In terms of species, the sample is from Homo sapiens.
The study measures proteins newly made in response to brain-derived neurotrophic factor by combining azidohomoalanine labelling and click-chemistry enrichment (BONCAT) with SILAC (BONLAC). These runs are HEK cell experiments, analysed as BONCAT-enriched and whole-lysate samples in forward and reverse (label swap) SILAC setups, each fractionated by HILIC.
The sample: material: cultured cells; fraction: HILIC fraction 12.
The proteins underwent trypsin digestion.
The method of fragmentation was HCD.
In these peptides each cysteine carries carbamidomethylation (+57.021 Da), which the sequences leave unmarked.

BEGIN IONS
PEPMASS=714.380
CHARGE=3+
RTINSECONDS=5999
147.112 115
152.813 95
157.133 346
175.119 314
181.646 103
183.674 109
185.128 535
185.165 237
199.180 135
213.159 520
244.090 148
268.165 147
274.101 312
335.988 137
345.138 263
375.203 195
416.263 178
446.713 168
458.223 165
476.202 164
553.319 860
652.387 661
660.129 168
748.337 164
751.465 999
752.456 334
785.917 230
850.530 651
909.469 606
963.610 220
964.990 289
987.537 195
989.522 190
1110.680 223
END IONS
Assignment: LASGEITQ(deam)DDFLVVVHQIR
Confidence: very strong, 98%
Also possible: none
Neutral mass: 2140.118 Da
Fragment ions:
157.133  a2
175.119  y1
185.128  b2
185.165  LV-CO internal
213.159  LV internal
274.101  SGE internal
345.138  ASGE internal
416.263  y3
458.223  b5
553.319  y4
652.387  y5
751.465  y6
785.917  y13(2+)
850.530  y7
963.610  y8
1110.680  y9